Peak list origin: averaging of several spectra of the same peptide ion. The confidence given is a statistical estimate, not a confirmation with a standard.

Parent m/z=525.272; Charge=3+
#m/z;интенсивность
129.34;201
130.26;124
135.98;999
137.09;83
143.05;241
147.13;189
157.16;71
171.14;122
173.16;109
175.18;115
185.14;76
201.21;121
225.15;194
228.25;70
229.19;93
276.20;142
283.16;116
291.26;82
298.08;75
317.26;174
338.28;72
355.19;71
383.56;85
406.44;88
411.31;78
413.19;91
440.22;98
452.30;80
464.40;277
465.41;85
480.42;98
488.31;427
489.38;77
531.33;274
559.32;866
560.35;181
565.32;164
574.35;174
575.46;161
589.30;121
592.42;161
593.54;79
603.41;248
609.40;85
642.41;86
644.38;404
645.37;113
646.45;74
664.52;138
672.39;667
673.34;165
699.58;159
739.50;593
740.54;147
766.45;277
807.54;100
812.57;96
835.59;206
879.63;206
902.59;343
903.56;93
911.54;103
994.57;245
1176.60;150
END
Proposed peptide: RDSEALYFQFGIK
Est. probability: 99%
Also possible: n/a
Modifications: none | Formula: C73H108N18O21 | Intensity explained: 50% | Order not fixed by the main ion series: R1-E4, G11-I12
Fragment matches: 147.13 [y1]; 317.26 [y3]; 464.40 [y4]; 592.42 [y5]; 739.50 [y6]; 902.59 [y7]; 488.31 [b4]; 559.32 [b5]; 672.39 [b6]; 835.59 [b7]; 531.33 [a5]; 135.98 [imm(Y)]; 465.41 [y4 iso1]; 489.38 [b4 iso1]; 560.35 [b5 iso1]; 593.54 [y5 iso1]; 673.34 [b6 iso1]; 740.54 [y6 iso1]; 903.56 [y7 iso1]

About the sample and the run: Sample from Zea mays. Note that fragmentation was by HCD. MS2 resolution: low (0.5 m/z tolerance).